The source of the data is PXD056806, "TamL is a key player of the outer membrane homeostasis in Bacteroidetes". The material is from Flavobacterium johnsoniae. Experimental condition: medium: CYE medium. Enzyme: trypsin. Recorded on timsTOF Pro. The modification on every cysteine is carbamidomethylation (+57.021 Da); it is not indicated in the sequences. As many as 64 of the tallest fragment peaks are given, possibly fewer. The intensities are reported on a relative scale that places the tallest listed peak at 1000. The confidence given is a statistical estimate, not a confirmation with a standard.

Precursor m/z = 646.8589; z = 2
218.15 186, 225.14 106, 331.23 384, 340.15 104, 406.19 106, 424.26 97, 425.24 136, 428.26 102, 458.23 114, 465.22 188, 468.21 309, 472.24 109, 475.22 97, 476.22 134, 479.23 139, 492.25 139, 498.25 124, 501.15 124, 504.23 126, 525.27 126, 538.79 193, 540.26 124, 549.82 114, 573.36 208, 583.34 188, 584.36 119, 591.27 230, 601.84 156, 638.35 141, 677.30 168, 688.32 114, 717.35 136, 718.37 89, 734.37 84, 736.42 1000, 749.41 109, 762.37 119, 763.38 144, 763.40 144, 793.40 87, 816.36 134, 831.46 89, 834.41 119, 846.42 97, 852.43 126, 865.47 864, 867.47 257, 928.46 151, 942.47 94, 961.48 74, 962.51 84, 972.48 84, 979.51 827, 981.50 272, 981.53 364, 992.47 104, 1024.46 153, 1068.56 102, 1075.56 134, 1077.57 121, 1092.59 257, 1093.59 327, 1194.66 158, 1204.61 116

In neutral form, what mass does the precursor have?
1291.703 Da, found by subtracting 1.00728 from the m/z and multiplying the difference by 2.

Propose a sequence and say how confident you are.
VTLNEYLEIAK 99%

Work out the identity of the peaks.
218.15 = y2; 331.23 = y3; 540.26 = b5-NH3; 573.36 = y5; 638.35 = parent-NH3++; 736.42 = y6; 865.47 = y7; 979.51 = y8; 1075.56 = b9; 1092.59 = y9; 1093.59 = y9 iso1

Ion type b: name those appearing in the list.
b9.

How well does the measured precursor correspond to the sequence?
The error is +0.7 ppm, given a calculated m/z of 646.8585.

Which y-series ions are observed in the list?
y2, y3, y5, y6, y7, y8 and y9.